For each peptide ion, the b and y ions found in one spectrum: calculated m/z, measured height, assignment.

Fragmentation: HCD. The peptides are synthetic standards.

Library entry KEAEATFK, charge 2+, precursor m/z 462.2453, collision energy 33
147.1128	999	y1
258.1448	143	b2
294.1812	314	y2
395.2289	171	y3
466.2660	200	y4
529.2617	57	b5
630.3093	57	b6
666.3457	713	y6
777.3777	200	b7
795.3883	913	y7

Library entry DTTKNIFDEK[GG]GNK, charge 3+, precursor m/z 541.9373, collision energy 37
147.1128	230	y1
217.0819	240	b2
261.1557	260	y2
318.1296	40	b3
318.1772	759	y3
446.2245	220	b4
560.2675	729	b5
653.8411	40	y10^2
673.3515	779	b6
689.3577	430	y5
704.3650	50	y11^2
804.3846	999	y6
820.4199	40	b7
935.4469	80	b8
951.4531	360	y7
1064.5371	110	y8
1178.5801	90	y9

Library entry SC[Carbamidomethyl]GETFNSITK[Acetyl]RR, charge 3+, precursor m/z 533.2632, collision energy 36
175.1190	60	y1
248.0699	60	b2
401.7483	30	y6^2
458.7698	50	y7^2
532.3040	110	y8^2
582.8278	280	y9^2
647.3491	120	y10^2
675.8599	999	y11^2
755.8752	70	y12^2

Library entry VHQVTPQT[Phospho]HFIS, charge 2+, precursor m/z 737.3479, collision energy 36
110.0706	509	imm(H)
237.1346	999	b2
365.1932	500	b3
366.2024	60	y3
464.2616	100	b4
503.2613	90	y4
565.3093	200	b5
790.4206	50	b7
909.3866	110	y7

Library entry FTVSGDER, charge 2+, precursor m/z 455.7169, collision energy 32
175.1190	140	y1
249.1234	290	b2
304.1616	799	y2
331.6588	10	y6^2
419.1885	20	y3
476.2100	170	y4
563.2420	909	y5
662.3104	999	y6
763.3581	300	y7

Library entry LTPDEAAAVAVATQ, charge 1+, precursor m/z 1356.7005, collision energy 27
147.0764	20	y1
248.1241	50	y2
319.1612	40	y3
418.2296	40	y4
489.2667	40	y5
556.2613	30	b5
588.3351	80	y6
627.2985	90	b6
659.3723	80	y7
698.3356	240	b7
730.4094	40	y8
769.3727	589	b8
801.4465	10	y9
868.4411	989	b9
939.4782	999	b10
1038.5466	659	b11
1109.5837	320	b12
1142.5688	130	y12
1210.6313	90	b13

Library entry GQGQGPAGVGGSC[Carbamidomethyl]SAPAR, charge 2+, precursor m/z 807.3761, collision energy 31
175.1190	80	y1
186.0873	160	b2
243.1088	100	b3
343.2088	360	y3
371.1674	30	b4
414.2459	70	y4
428.1888	20	b5
501.2780	60	y5
593.7853	220	y13^2
596.2787	30	b7
622.2960	220	y14^2
661.3086	60	y6
714.8361	90	y16^2
748.3406	60	y7
752.3686	60	b9
805.3621	140	y8
862.3836	999	y9
961.4520	200	y10
1018.4734	420	y11
1089.5106	50	y12
1186.5634	360	y13
1243.5848	400	y14
1271.5433	20	b15
1428.6648	30	y16